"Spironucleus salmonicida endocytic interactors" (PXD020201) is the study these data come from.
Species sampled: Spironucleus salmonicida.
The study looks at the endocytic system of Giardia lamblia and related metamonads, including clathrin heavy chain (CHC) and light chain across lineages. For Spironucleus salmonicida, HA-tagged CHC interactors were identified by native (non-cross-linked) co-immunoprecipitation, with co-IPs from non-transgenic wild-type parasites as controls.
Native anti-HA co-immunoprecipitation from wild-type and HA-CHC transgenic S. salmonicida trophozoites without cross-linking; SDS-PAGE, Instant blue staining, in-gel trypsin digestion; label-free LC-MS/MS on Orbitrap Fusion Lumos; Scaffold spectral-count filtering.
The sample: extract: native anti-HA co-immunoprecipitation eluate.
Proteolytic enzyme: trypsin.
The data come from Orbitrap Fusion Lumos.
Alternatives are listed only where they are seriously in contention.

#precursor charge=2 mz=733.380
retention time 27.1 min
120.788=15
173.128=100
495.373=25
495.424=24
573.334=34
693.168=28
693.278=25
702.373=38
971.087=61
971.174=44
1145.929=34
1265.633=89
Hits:
1. TVSDTFLEGIQQK, probability 0.90
Modified residues: none
Chemical formula: C64H104N16O23
Monoisotopic mass: 1464.7460 Da
Bond coverage: 3 of 12
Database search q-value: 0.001
From protein: Uncharacterized protein (SS50377_15538, V6LJH9)
Protein's organism: Spironucleus salmonicida
Precursor neutral mass: 1464.745 Da
Explained peaks:
573.334	y5
702.373	y6 +E
1265.633	y11
173.128	a2